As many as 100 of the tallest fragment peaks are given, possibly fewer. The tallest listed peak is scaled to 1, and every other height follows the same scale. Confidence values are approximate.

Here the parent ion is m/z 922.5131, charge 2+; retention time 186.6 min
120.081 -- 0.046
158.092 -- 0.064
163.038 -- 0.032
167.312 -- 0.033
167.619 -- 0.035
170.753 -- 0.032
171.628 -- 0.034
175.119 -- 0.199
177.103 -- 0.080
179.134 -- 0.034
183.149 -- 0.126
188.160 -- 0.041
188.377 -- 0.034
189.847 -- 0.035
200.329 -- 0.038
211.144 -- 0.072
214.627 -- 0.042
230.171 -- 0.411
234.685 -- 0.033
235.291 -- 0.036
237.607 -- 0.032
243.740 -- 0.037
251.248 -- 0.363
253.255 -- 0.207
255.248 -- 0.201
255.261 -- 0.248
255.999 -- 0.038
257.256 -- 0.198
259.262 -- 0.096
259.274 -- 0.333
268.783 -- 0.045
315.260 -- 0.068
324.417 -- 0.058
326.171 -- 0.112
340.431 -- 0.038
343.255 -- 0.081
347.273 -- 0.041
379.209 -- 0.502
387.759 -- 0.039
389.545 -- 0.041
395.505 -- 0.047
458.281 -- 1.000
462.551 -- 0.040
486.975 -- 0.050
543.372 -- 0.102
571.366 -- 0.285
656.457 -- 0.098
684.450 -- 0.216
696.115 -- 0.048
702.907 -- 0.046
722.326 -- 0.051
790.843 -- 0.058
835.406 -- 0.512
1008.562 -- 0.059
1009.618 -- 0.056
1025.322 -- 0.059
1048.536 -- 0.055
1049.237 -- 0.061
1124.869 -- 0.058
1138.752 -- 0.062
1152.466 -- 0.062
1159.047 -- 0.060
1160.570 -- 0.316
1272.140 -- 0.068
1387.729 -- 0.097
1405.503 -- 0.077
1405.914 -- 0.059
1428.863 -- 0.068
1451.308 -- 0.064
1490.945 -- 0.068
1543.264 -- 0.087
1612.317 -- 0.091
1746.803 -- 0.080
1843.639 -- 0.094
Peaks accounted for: 458.281 = b2, 835.406 = y8, 379.209 = y3, 230.171 = whole tag, 1160.570 = y11, 571.366 = b3, 684.450 = b4, 175.119 = y1, 183.149 = internal LP-CO, 326.171 = internal PID, 543.372 = a3, 656.457 = a4, 343.255 = b1, 211.144 = internal LP, 315.260 = a1, 158.092 = y1-NH3, 1009.618 = b7, 722.326 = y7, 120.081 = immonium F
Top hit: (+229.16)-LDLLPIDIGGNDGFR [secure]
Molecular formula: C80[13C]4H135N20[15N]O25 | Monoisotopic mass: 1843.0043 Da | Mass error: +4.0 ppm | Explained intensity: 51% | Cleavages seen: 8 of 14 | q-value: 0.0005 | Measured neutral mass: 1843.012 Da | Order not fixed by the main ion series: P5-D7, G9-D12, G13-F14

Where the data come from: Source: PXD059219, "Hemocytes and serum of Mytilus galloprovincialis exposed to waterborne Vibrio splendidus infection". Sample organism: Mytilus galloprovincialis. Sample details: run type: fraction series; material: hemocytes; tmt mix: 5 control and 5 Vibrio splendidus infected pools; fraction: high pH fraction 6. Protease used: trypsin. The mass spectrometer used for acquisition was LTQ Orbitrap Elite.